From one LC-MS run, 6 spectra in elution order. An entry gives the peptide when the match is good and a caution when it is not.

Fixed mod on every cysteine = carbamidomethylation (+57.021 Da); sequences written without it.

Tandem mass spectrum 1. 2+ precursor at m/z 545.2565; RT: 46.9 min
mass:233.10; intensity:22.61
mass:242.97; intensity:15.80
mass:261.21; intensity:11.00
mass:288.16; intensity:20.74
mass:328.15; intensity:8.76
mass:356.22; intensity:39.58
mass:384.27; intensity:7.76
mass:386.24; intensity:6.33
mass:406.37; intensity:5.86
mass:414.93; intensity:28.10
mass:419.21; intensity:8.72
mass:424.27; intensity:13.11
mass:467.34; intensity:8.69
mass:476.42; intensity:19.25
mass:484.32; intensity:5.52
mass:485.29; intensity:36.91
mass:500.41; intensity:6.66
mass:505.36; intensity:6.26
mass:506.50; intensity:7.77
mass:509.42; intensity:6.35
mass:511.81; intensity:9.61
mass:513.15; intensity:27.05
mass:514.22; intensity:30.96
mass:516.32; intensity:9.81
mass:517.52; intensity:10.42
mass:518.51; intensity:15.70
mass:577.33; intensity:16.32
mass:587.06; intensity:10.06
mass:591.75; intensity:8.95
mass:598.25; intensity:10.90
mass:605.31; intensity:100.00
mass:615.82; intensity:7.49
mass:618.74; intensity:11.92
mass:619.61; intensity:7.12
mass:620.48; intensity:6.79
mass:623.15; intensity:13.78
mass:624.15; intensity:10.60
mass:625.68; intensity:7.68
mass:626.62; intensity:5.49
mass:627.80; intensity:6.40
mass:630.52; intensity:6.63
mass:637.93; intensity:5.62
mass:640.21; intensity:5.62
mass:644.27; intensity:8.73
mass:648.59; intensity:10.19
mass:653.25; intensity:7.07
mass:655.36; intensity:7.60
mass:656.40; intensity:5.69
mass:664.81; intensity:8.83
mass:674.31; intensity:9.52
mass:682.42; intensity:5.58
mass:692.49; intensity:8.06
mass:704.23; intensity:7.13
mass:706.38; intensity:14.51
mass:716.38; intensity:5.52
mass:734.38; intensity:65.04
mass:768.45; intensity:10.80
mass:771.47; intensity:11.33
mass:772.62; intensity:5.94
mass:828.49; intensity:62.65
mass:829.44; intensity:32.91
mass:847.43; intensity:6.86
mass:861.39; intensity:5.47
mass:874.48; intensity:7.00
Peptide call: unidentified

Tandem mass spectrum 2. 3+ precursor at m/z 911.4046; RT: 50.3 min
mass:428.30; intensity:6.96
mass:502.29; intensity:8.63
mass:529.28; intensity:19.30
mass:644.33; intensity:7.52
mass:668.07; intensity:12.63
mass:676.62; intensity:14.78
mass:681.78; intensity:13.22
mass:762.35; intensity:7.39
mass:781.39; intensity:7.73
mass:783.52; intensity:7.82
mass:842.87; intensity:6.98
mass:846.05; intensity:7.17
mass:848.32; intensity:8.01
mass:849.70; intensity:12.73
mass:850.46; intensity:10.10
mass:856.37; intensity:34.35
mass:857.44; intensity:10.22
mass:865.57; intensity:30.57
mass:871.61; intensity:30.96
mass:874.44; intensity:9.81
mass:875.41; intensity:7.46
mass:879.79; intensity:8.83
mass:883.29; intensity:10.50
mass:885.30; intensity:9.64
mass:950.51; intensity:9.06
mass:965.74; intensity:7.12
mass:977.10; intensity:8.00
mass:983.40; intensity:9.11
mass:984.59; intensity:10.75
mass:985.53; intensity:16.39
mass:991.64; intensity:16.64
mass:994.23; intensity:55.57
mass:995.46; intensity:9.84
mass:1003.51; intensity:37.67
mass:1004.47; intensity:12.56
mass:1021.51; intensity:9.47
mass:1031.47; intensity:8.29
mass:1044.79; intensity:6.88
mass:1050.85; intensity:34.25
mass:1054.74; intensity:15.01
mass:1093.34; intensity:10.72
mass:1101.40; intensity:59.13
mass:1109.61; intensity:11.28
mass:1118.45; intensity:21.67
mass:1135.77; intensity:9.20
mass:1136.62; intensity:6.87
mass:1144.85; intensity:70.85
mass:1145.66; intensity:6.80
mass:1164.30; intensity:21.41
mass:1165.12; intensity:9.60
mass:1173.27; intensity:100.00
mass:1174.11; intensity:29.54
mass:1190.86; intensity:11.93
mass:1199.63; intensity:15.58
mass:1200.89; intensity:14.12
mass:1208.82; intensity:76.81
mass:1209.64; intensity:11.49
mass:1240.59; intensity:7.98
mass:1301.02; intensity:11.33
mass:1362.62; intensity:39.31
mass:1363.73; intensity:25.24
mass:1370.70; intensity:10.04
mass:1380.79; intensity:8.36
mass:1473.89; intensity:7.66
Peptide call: unidentified

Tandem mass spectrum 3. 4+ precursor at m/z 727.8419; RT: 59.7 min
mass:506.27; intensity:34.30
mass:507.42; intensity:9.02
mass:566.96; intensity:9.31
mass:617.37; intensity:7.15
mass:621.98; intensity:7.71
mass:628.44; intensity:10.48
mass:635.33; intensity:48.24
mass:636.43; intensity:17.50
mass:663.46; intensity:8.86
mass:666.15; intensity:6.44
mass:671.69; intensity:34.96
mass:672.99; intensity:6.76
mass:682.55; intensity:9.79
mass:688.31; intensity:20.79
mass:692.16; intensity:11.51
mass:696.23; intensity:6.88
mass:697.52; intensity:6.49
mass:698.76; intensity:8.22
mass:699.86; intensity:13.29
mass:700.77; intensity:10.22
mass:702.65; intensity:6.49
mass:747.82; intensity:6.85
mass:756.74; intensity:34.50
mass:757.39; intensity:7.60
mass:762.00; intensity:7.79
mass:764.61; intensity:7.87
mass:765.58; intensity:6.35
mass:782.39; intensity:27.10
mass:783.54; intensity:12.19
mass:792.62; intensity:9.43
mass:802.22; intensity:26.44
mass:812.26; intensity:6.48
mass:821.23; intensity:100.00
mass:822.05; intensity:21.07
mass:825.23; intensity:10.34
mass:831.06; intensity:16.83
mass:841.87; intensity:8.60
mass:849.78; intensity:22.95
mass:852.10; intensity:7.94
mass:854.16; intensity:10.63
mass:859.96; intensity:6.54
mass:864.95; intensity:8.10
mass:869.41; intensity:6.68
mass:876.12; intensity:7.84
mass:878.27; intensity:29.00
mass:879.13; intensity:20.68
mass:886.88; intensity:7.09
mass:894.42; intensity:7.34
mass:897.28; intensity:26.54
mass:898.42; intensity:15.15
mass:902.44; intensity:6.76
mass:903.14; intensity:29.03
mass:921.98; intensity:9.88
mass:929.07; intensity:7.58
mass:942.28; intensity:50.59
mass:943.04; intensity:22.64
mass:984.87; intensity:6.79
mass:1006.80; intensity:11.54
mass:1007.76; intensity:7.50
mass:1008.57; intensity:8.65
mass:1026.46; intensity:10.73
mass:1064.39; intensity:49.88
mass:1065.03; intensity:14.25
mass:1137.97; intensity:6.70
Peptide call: LEKEIET(+27.99)YHNLLEGGQEDFESSGAGK [35%] / (+27.99)-LEKEIETYHNLLEGGQEDFESSGAGK [30%] / other [35%]
Peak labels, assuming the first:
mass:506.27; intensity:34.30; assignment:y6
mass:507.42; intensity:9.02; assignment:y6 M+1
mass:566.96; intensity:9.31; assignment:unknown
mass:617.37; intensity:7.15; assignment:y7-H2O
mass:621.98; intensity:7.71; assignment:unknown
mass:628.44; intensity:10.48; assignment:unknown
mass:635.33; intensity:48.24; assignment:y7
mass:636.43; intensity:17.50; assignment:y7 M+1
mass:663.46; intensity:8.86; assignment:unknown
mass:666.15; intensity:6.44; assignment:unknown
mass:671.69; intensity:34.96; assignment:b17^3
mass:672.99; intensity:6.76; assignment:unknown
mass:682.55; intensity:9.79; assignment:unknown
mass:688.31; intensity:20.79; assignment:unknown
mass:692.16; intensity:11.51; assignment:unknown
mass:696.23; intensity:6.88; assignment:unknown
mass:697.52; intensity:6.49; assignment:unknown
mass:698.76; intensity:8.22; assignment:unknown
mass:699.86; intensity:13.29; assignment:unknown
mass:700.77; intensity:10.22; assignment:unknown
mass:702.65; intensity:6.49; assignment:unknown
mass:747.82; intensity:6.85; assignment:unknown
mass:756.74; intensity:34.50; assignment:b12^2
mass:757.39; intensity:7.60; assignment:unknown
mass:762.00; intensity:7.79; assignment:unknown
mass:764.61; intensity:7.87; assignment:unknown
mass:765.58; intensity:6.35; assignment:unknown
mass:782.39; intensity:27.10; assignment:y8
mass:783.54; intensity:12.19; assignment:y8 M+1
mass:792.62; intensity:9.43; assignment:unknown
mass:802.22; intensity:26.44; assignment:unknown
mass:812.26; intensity:6.48; assignment:unknown
mass:821.23; intensity:100.00; assignment:b13^2
mass:822.05; intensity:21.07; assignment:unknown
mass:825.23; intensity:10.34; assignment:unknown
mass:831.06; intensity:16.83; assignment:unknown
mass:841.87; intensity:8.60; assignment:unknown
mass:849.78; intensity:22.95; assignment:b14^2
mass:852.10; intensity:7.94; assignment:unknown
mass:854.16; intensity:10.63; assignment:unknown
mass:859.96; intensity:6.54; assignment:unknown
mass:864.95; intensity:8.10; assignment:unknown
mass:869.41; intensity:6.68; assignment:unknown
mass:876.12; intensity:7.84; assignment:unknown
mass:878.27; intensity:29.00; assignment:b15^2
mass:879.13; intensity:20.68; assignment:unknown
mass:886.88; intensity:7.09; assignment:unknown
mass:894.42; intensity:7.34; assignment:unknown
mass:897.28; intensity:26.54; assignment:y9
mass:898.42; intensity:15.15; assignment:y9 M+1
mass:902.44; intensity:6.76; assignment:unknown
mass:903.14; intensity:29.03; assignment:unknown
mass:921.98; intensity:9.88; assignment:unknown
mass:929.07; intensity:7.58; assignment:unknown
mass:942.28; intensity:50.59; assignment:b16^2
mass:943.04; intensity:22.64; assignment:unknown
mass:984.87; intensity:6.79; assignment:unknown
mass:1006.80; intensity:11.54; assignment:b17^2
mass:1007.76; intensity:7.50; assignment:unknown
mass:1008.57; intensity:8.65; assignment:unknown
mass:1026.46; intensity:10.73; assignment:y10
mass:1064.39; intensity:49.88; assignment:b18^2
mass:1065.03; intensity:14.25; assignment:unknown
mass:1137.97; intensity:6.70; assignment:unknown

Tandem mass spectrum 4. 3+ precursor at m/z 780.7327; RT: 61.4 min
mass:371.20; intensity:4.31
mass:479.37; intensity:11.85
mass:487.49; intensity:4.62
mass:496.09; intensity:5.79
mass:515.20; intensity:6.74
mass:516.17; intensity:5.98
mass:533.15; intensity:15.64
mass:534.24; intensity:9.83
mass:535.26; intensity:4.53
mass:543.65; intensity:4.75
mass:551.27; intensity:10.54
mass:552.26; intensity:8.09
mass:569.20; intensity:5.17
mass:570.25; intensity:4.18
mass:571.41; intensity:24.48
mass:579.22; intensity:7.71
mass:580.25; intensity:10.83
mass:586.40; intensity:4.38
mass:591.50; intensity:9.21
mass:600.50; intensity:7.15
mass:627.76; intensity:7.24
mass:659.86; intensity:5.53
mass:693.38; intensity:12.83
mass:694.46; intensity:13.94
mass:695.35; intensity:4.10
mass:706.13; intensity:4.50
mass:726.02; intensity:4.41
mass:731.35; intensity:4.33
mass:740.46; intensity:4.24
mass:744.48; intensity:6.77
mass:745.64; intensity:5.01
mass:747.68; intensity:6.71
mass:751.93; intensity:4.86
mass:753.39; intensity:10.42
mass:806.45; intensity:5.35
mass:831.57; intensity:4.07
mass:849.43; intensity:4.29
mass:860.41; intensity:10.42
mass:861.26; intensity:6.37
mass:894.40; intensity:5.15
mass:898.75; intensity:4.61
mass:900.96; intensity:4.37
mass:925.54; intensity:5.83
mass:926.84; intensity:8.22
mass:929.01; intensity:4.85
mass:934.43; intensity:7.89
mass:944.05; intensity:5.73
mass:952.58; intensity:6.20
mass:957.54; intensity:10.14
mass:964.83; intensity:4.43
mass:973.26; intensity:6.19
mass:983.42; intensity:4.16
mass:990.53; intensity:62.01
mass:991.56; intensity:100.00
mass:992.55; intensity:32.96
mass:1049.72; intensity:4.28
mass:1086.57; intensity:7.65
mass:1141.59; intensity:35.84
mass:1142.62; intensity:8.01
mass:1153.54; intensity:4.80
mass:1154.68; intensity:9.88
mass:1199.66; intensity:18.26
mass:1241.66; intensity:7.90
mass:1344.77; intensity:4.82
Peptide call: LENSKN(+0.98)GTAGLIPSPELQEWR [95%]
Peak labels:
mass:371.20; intensity:4.31; assignment:unknown
mass:479.37; intensity:11.85; assignment:y7^2
mass:487.49; intensity:4.62; assignment:b10^2
mass:496.09; intensity:5.79; assignment:unknown
mass:515.20; intensity:6.74; assignment:unknown
mass:516.17; intensity:5.98; assignment:unknown
mass:533.15; intensity:15.64; assignment:unknown
mass:534.24; intensity:9.83; assignment:unknown
mass:535.26; intensity:4.53; assignment:unknown
mass:543.65; intensity:4.75; assignment:unknown
mass:551.27; intensity:10.54; assignment:unknown
mass:552.26; intensity:8.09; assignment:unknown
mass:569.20; intensity:5.17; assignment:unknown
mass:570.25; intensity:4.18; assignment:unknown
mass:571.41; intensity:24.48; assignment:y9^2
mass:579.22; intensity:7.71; assignment:unknown
mass:580.25; intensity:10.83; assignment:unknown
mass:586.40; intensity:4.38; assignment:unknown
mass:591.50; intensity:9.21; assignment:b12-H2O^2
mass:600.50; intensity:7.15; assignment:unknown
mass:627.76; intensity:7.24; assignment:unknown
mass:659.86; intensity:5.53; assignment:unknown
mass:693.38; intensity:12.83; assignment:unknown
mass:694.46; intensity:13.94; assignment:unknown
mass:695.35; intensity:4.10; assignment:unknown
mass:706.13; intensity:4.50; assignment:unknown
mass:726.02; intensity:4.41; assignment:unknown
mass:731.35; intensity:4.33; assignment:y5
mass:740.46; intensity:4.24; assignment:unknown
mass:744.48; intensity:6.77; assignment:b7
mass:745.64; intensity:5.01; assignment:unknown
mass:747.68; intensity:6.71; assignment:unknown
mass:751.93; intensity:4.86; assignment:unknown
mass:753.39; intensity:10.42; assignment:unknown
mass:806.45; intensity:5.35; assignment:unknown
mass:831.57; intensity:4.07; assignment:unknown
mass:849.43; intensity:4.29; assignment:unknown
mass:860.41; intensity:10.42; assignment:y6
mass:861.26; intensity:6.37; assignment:y6 M+1
mass:894.40; intensity:5.15; assignment:unknown
mass:898.75; intensity:4.61; assignment:unknown
mass:900.96; intensity:4.37; assignment:unknown
mass:925.54; intensity:5.83; assignment:unknown
mass:926.84; intensity:8.22; assignment:unknown
mass:929.01; intensity:4.85; assignment:unknown
mass:934.43; intensity:7.89; assignment:unknown
mass:944.05; intensity:5.73; assignment:unknown
mass:952.58; intensity:6.20; assignment:unknown
mass:957.54; intensity:10.14; assignment:y7
mass:964.83; intensity:4.43; assignment:unknown
mass:973.26; intensity:6.19; assignment:unknown
mass:983.42; intensity:4.16; assignment:unknown
mass:990.53; intensity:62.01; assignment:b19^2
mass:991.56; intensity:100.00; assignment:unknown
mass:992.55; intensity:32.96; assignment:unknown
mass:1049.72; intensity:4.28; assignment:y19^2
mass:1086.57; intensity:7.65; assignment:b11
mass:1141.59; intensity:35.84; assignment:y9
mass:1142.62; intensity:8.01; assignment:y9 M+1
mass:1153.54; intensity:4.80; assignment:unknown
mass:1154.68; intensity:9.88; assignment:unknown
mass:1199.66; intensity:18.26; assignment:b12
mass:1241.66; intensity:7.90; assignment:unknown
mass:1344.77; intensity:4.82; assignment:unknown

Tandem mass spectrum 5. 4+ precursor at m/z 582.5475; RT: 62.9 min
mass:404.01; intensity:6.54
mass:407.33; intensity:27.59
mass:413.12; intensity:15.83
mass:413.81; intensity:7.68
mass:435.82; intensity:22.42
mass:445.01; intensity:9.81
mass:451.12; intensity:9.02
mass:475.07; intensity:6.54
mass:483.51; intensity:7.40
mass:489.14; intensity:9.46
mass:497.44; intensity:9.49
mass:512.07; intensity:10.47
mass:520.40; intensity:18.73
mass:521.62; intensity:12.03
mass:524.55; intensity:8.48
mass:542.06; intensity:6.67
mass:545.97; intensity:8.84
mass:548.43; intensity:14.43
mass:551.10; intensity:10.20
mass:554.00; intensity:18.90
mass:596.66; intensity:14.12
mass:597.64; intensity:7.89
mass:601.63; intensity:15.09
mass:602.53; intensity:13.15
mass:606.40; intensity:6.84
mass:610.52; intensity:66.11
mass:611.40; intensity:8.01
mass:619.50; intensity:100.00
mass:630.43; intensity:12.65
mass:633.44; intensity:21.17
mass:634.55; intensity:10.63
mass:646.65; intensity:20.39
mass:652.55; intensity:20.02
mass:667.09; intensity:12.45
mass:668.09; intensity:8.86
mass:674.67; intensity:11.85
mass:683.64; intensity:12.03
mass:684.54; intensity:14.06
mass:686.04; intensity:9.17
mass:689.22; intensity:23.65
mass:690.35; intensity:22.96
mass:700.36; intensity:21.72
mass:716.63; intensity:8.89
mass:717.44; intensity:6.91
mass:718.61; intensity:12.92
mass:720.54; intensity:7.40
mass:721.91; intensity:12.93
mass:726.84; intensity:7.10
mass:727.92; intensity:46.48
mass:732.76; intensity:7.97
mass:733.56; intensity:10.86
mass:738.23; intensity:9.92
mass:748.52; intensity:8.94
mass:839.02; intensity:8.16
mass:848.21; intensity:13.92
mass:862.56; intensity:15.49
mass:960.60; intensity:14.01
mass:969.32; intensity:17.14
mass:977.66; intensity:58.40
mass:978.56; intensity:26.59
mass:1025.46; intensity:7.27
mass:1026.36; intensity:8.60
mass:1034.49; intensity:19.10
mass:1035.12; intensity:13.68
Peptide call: IIT(+27.99)HPNFNGNTLDNDIM(+15.99)LIK [30%] / (+27.99)-IITHPNFNGNTLDNDIM(+15.99)LIK [30%] / IITHPNFNGNT(+27.99)LDNDIM(+15.99)LIK [10%] / other [30%]
Peak labels, assuming the first:
mass:404.01; intensity:6.54; assignment:unknown
mass:407.33; intensity:27.59; assignment:unknown
mass:413.12; intensity:15.83; assignment:unknown
mass:413.81; intensity:7.68; assignment:unknown
mass:435.82; intensity:22.42; assignment:unknown
mass:445.01; intensity:9.81; assignment:unknown
mass:451.12; intensity:9.02; assignment:unknown
mass:475.07; intensity:6.54; assignment:unknown
mass:483.51; intensity:7.40; assignment:b8^2
mass:489.14; intensity:9.46; assignment:unknown
mass:497.44; intensity:9.49; assignment:unknown
mass:512.07; intensity:10.47; assignment:b9^2
mass:520.40; intensity:18.73; assignment:y4
mass:521.62; intensity:12.03; assignment:unknown
mass:524.55; intensity:8.48; assignment:unknown
mass:542.06; intensity:6.67; assignment:unknown
mass:545.97; intensity:8.84; assignment:unknown
mass:548.43; intensity:14.43; assignment:unknown
mass:551.10; intensity:10.20; assignment:unknown
mass:554.00; intensity:18.90; assignment:unknown
mass:596.66; intensity:14.12; assignment:y10^2
mass:597.64; intensity:7.89; assignment:unknown
mass:601.63; intensity:15.09; assignment:unknown
mass:602.53; intensity:13.15; assignment:unknown
mass:606.40; intensity:6.84; assignment:unknown
mass:610.52; intensity:66.11; assignment:b11-H2O^2
mass:611.40; intensity:8.01; assignment:unknown
mass:619.50; intensity:100.00; assignment:b11^2
mass:630.43; intensity:12.65; assignment:unknown
mass:633.44; intensity:21.17; assignment:y5
mass:634.55; intensity:10.63; assignment:y5 M+1
mass:646.65; intensity:20.39; assignment:unknown
mass:652.55; intensity:20.02; assignment:unknown
mass:667.09; intensity:12.45; assignment:unknown
mass:668.09; intensity:8.86; assignment:unknown
mass:674.67; intensity:11.85; assignment:unknown
mass:683.64; intensity:12.03; assignment:unknown
mass:684.54; intensity:14.06; assignment:unknown
mass:686.04; intensity:9.17; assignment:unknown
mass:689.22; intensity:23.65; assignment:unknown
mass:690.35; intensity:22.96; assignment:unknown
mass:700.36; intensity:21.72; assignment:unknown
mass:716.63; intensity:8.89; assignment:unknown
mass:717.44; intensity:6.91; assignment:unknown
mass:718.61; intensity:12.92; assignment:unknown
mass:720.54; intensity:7.40; assignment:unknown
mass:721.91; intensity:12.93; assignment:unknown
mass:726.84; intensity:7.10; assignment:unknown
mass:727.92; intensity:46.48; assignment:unknown
mass:732.76; intensity:7.97; assignment:unknown
mass:733.56; intensity:10.86; assignment:b13^2
mass:738.23; intensity:9.92; assignment:unknown
mass:748.52; intensity:8.94; assignment:y6
mass:839.02; intensity:8.16; assignment:unknown
mass:848.21; intensity:13.92; assignment:b15^2
mass:862.56; intensity:15.49; assignment:y7
mass:960.60; intensity:14.01; assignment:unknown
mass:969.32; intensity:17.14; assignment:unknown
mass:977.66; intensity:58.40; assignment:y8
mass:978.56; intensity:26.59; assignment:y8 M+1
mass:1025.46; intensity:7.27; assignment:b18-H2O^2
mass:1026.36; intensity:8.60; assignment:unknown
mass:1034.49; intensity:19.10; assignment:b18^2
mass:1035.12; intensity:13.68; assignment:unknown

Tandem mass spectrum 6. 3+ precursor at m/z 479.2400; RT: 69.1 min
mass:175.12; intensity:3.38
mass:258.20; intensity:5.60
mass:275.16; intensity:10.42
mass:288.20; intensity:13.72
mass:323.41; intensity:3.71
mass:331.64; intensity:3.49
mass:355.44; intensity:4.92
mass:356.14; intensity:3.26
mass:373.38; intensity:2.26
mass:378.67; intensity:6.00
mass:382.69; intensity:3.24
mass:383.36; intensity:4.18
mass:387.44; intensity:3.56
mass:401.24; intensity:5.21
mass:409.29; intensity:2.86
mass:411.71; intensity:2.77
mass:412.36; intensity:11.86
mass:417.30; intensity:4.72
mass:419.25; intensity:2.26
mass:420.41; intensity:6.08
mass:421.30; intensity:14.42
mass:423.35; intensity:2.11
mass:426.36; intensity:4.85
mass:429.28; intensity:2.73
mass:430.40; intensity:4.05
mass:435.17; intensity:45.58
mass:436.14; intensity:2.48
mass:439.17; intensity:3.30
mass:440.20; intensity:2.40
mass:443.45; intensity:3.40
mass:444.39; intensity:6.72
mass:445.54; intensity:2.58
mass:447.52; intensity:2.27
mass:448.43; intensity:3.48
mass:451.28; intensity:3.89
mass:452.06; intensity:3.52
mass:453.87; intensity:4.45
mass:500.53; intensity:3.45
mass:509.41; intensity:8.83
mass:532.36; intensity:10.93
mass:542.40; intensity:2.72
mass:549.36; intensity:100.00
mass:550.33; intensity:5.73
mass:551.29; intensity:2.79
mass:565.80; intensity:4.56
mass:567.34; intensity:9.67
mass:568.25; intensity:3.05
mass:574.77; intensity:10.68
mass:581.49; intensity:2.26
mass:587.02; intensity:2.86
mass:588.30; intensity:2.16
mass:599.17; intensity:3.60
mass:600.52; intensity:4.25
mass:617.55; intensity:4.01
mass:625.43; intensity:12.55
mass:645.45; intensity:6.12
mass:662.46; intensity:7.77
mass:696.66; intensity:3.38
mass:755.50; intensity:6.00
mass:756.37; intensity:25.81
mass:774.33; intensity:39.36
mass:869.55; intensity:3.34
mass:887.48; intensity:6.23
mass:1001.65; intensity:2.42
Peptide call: ADTLT(+27.99)DEINFLR [65%] / ADT(+27.99)LTDEINFLR [10%] / (+27.99)-ADTLTDEINFLR [5%] / other [20%]
Peak labels, assuming the first:
mass:175.12; intensity:3.38; assignment:y1
mass:258.20; intensity:5.60; assignment:unknown
mass:275.16; intensity:10.42; assignment:y4^2
mass:288.20; intensity:13.72; assignment:y2 or b3
mass:323.41; intensity:3.71; assignment:unknown
mass:331.64; intensity:3.49; assignment:unknown
mass:355.44; intensity:4.92; assignment:unknown
mass:356.14; intensity:3.26; assignment:unknown
mass:373.38; intensity:2.26; assignment:unknown
mass:378.67; intensity:6.00; assignment:unknown
mass:382.69; intensity:3.24; assignment:unknown
mass:383.36; intensity:4.18; assignment:unknown
mass:387.44; intensity:3.56; assignment:unknown
mass:401.24; intensity:5.21; assignment:b4
mass:409.29; intensity:2.86; assignment:unknown
mass:411.71; intensity:2.77; assignment:unknown
mass:412.36; intensity:11.86; assignment:unknown
mass:417.30; intensity:4.72; assignment:y3-H2O
mass:419.25; intensity:2.26; assignment:unknown
mass:420.41; intensity:6.08; assignment:unknown
mass:421.30; intensity:14.42; assignment:unknown
mass:423.35; intensity:2.11; assignment:unknown
mass:426.36; intensity:4.85; assignment:unknown
mass:429.28; intensity:2.73; assignment:unknown
mass:430.40; intensity:4.05; assignment:unknown
mass:435.17; intensity:45.58; assignment:y3
mass:436.14; intensity:2.48; assignment:y3 M+1
mass:439.17; intensity:3.30; assignment:unknown
mass:440.20; intensity:2.40; assignment:unknown
mass:443.45; intensity:3.40; assignment:unknown
mass:444.39; intensity:6.72; assignment:unknown
mass:445.54; intensity:2.58; assignment:unknown
mass:447.52; intensity:2.27; assignment:unknown
mass:448.43; intensity:3.48; assignment:unknown
mass:451.28; intensity:3.89; assignment:unknown
mass:452.06; intensity:3.52; assignment:unknown
mass:453.87; intensity:4.45; assignment:y7^2
mass:500.53; intensity:3.45; assignment:unknown
mass:509.41; intensity:8.83; assignment:y8-H2O^2
mass:532.36; intensity:10.93; assignment:y4-NH3
mass:542.40; intensity:2.72; assignment:unknown
mass:549.36; intensity:100.00; assignment:y4
mass:550.33; intensity:5.73; assignment:y4 M+1
mass:551.29; intensity:2.79; assignment:unknown
mass:565.80; intensity:4.56; assignment:unknown
mass:567.34; intensity:9.67; assignment:unknown
mass:568.25; intensity:3.05; assignment:unknown
mass:574.77; intensity:10.68; assignment:b10^2 or y9^2
mass:581.49; intensity:2.26; assignment:unknown
mass:587.02; intensity:2.86; assignment:unknown
mass:588.30; intensity:2.16; assignment:unknown
mass:599.17; intensity:3.60; assignment:unknown
mass:600.52; intensity:4.25; assignment:unknown
mass:617.55; intensity:4.01; assignment:unknown
mass:625.43; intensity:12.55; assignment:y10^2
mass:645.45; intensity:6.12; assignment:unknown
mass:662.46; intensity:7.77; assignment:y5
mass:696.66; intensity:3.38; assignment:unknown
mass:755.50; intensity:6.00; assignment:unknown
mass:756.37; intensity:25.81; assignment:b7-H2O
mass:774.33; intensity:39.36; assignment:b7
mass:869.55; intensity:3.34; assignment:unknown
mass:887.48; intensity:6.23; assignment:b8
mass:1001.65; intensity:2.42; assignment:unknown

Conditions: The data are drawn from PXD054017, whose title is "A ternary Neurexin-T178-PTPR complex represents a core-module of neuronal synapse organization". Species listed for the study: Mus musculus and Rattus norvegicus. Conditions of this sample: material: brain membrane fraction; treatment: affinity purification with anti-XKR6; method: Orbitrap Elite, CID top10. Digestion: trypsin. Fragments were measured at unit resolution, so match them within 0.5 m/z.